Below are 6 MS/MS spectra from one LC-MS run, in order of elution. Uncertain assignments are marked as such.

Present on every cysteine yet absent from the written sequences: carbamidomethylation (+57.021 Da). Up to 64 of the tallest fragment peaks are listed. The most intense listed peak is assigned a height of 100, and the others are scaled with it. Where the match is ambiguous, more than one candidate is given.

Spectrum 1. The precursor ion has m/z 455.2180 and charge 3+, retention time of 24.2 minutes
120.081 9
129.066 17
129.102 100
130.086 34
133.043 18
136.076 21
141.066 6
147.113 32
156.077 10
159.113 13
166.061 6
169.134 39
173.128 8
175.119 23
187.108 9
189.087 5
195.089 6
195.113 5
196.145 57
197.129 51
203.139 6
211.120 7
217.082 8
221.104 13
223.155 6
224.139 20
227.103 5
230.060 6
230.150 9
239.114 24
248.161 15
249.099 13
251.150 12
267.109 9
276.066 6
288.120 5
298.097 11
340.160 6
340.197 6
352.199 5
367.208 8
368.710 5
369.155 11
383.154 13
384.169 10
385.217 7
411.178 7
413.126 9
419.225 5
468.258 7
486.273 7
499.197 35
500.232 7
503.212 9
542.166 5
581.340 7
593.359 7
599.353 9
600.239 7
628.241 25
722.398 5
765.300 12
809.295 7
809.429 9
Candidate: QICD[Dehydrated]EHLTHTK, 55% or QICDE[Dehydrated]HLTHTK, 30%
Same sequence; the site is what is uncertain.
Protein's organism: Treponema denticola
Fragment matches (first sequence):
129.102,y1-H2O
130.086,y1-NH3
133.043,immonium C(cam)
147.113,y1
224.139,b2-H2O
230.150,y2-H2O
248.161,y2
340.160,int(THT)
352.199,int(HLT)
367.208,y3-H2O
368.710,y6++
383.154,b6++
384.169,b3-H2O
385.217,y3
468.258,y4-H2O
486.273,y4
499.197,b4
581.340,y5-H2O
599.353,y5
628.241,b5
765.300,b6

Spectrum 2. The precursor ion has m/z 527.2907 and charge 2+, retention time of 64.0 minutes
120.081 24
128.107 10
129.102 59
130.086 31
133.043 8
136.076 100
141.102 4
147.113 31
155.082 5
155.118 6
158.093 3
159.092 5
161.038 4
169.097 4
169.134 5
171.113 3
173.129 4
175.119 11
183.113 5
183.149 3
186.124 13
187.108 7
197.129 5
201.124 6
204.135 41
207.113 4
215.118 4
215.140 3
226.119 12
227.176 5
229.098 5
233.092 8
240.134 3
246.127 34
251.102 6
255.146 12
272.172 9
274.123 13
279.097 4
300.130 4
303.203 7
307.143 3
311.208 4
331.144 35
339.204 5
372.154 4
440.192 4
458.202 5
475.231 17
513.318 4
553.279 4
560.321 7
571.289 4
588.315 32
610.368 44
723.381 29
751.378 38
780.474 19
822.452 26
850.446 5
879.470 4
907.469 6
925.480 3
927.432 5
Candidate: [Acetyl]-RFELYVGK, 75%
Fragment matches:
120.081,immonium F
129.102,y1-H2O
130.086,y1-NH3
136.076,immonium Y
147.113,y1
186.124,y2-H2O
187.108,y2-NH3
204.135,y2
303.203,y3
458.202,b3-NH3
475.231,b3
560.321,a4
571.289,b4-NH3
588.315,b4
723.381,a5
751.378,b5
822.452,a6
850.446,b6
879.470,a7
907.469,b7

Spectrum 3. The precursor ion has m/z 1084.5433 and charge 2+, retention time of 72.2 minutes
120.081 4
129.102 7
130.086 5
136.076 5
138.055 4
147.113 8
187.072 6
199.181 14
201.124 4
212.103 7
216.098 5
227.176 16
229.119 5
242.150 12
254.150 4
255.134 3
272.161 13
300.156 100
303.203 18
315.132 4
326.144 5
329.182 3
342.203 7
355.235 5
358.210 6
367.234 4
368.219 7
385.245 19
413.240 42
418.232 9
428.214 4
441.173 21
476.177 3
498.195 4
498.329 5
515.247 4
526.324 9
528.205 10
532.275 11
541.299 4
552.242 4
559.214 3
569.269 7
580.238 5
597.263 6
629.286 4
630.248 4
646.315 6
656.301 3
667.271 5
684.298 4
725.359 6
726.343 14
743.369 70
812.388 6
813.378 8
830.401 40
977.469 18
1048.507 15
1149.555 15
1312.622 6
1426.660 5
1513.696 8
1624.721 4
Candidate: ADIILQSNYTAFSPNNDGVK with an M+1 precursor, 99%
Explained intensity: 87% | Protein's organism: Treponema denticola
Fragment matches:
120.081,immonium F
129.102,y1-H2O
130.086,y1-NH3
136.076,immonium Y
147.113,y1
187.072,b2
199.181,int(II-CO)
201.124,int(DI-CO)
212.103,int(PN)
216.098,int(QS)
227.176,int(II)
229.119,int(DI)
242.150,int(LQ)
272.161,a3
300.156,b3
303.203,y3
326.144,int(PNN)
329.182,int(LQS)
342.203,int(DII)
355.235,int(ILQ)
385.245,a4
413.240,b4
418.232,y4
441.173,int(PNND)
498.195,int(PNNDG)
498.329,a5
515.247,y5-NH3
526.324,b5
532.275,y5
597.263,int(PNNDGV)
629.286,y6-NH3
646.315,y6
725.359,y7-H2O
726.343,y7-NH3
743.369,y7
812.388,y8-H2O
813.378,y8-NH3
830.401,y8
977.469,y9
1048.507,y10
1149.555,y11
1312.622,y12
1426.660,y13
1513.696,y14
1624.721,y15-NH3

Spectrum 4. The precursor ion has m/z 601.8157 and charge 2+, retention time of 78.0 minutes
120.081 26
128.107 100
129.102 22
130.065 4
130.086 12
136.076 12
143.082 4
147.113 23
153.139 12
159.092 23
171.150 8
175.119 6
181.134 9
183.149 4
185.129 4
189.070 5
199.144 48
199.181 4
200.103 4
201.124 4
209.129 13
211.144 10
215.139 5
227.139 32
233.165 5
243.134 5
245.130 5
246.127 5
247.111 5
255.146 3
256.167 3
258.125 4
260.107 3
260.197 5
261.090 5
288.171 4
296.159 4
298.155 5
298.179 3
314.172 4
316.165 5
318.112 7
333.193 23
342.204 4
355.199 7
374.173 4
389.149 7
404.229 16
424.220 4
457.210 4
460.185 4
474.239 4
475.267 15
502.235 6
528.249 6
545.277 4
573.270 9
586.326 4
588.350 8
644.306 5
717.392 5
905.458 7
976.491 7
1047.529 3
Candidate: [Acetyl]-LAAGMELAAWK, 90%
Explained intensity: 70% | Protein's organism: Treponema denticola
Fragment matches:
128.107,a1
129.102,y1-H2O
130.086,y1-NH3
143.082,int(AA)
147.113,y1
159.092,immonium W
185.129,int(LA)
189.070,int(GM)
199.144,a2
200.103,int(AAG)
209.129,b2-H2O
215.139,int(EL-CO)
227.139,b2
243.134,int(EL)
256.167,int(LAA)
258.125,int(AW)
260.107,int(AGM)
261.090,int(ME)
296.159,int(ELA-H2O)
298.179,b3
314.172,int(ELA)
316.165,y2-NH3
318.112,int(GME)
333.193,y2
355.199,b4
374.173,int(MEL)
389.149,int(AGME)
404.229,y3
475.267,y4
588.350,y5
717.392,y6
905.458,y8
976.491,y9
1047.529,y10

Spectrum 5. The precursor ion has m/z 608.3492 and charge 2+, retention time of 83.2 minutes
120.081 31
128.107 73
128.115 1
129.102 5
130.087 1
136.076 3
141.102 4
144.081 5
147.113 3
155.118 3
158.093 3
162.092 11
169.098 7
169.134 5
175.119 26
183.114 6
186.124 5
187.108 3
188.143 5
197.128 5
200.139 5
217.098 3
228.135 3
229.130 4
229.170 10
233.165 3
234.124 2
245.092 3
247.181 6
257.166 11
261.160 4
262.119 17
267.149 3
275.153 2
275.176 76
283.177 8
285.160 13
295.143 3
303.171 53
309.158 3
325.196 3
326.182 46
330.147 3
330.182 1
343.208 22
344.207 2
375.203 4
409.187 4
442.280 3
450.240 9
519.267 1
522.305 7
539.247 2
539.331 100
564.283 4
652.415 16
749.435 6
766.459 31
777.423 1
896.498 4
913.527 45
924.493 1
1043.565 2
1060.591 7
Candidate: [Acetyl]-IFFNIPVPAR, 90%
Explained intensity: 85% | Protein's organism: Treponema denticola
Fragment matches:
120.081,immonium F
128.107,a1
141.102,int(PA-CO)
158.093,y1-NH3
169.098,int(PA)
169.134,int(PV-CO)
175.119,y1
197.128,int(PV)
200.139,int(NI-CO)
228.135,int(NI)
229.130,y2-NH3
234.124,int(FN-CO)
262.119,int(FN)
267.149,int(FF-CO)
275.176,a2
285.160,b2-H2O
295.143,int(FF)
303.171,b2
325.196,y3-H2O
326.182,y3-NH3
343.208,y3
375.203,int(FNI)
409.187,int(FFN)
442.280,y4
450.240,b3
522.305,y5-NH3
539.331,y5
564.283,b4
652.415,y6
749.435,y7-NH3
766.459,y7
896.498,y8-NH3
913.527,y8
1043.565,y9-NH3
1060.591,y9

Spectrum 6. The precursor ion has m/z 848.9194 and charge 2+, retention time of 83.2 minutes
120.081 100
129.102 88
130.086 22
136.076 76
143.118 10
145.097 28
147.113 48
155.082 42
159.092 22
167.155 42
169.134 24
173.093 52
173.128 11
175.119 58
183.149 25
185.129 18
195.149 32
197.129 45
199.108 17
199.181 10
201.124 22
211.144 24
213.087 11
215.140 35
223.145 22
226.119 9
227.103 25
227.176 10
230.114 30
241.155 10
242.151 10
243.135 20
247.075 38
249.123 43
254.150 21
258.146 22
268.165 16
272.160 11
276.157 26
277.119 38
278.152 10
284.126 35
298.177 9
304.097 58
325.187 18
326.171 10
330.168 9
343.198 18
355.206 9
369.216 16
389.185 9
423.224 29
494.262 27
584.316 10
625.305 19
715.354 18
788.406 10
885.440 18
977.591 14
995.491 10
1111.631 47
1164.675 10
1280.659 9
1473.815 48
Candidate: no confident match

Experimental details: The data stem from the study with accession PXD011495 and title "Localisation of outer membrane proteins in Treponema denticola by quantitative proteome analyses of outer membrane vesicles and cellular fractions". In terms of species, the sample is from Treponema denticola ATCC 35405. The sample: strain: ATCC 35405. The protease used was trypsin. For these measurements the instrument was Q Exactive and fragmentation was done by HCD.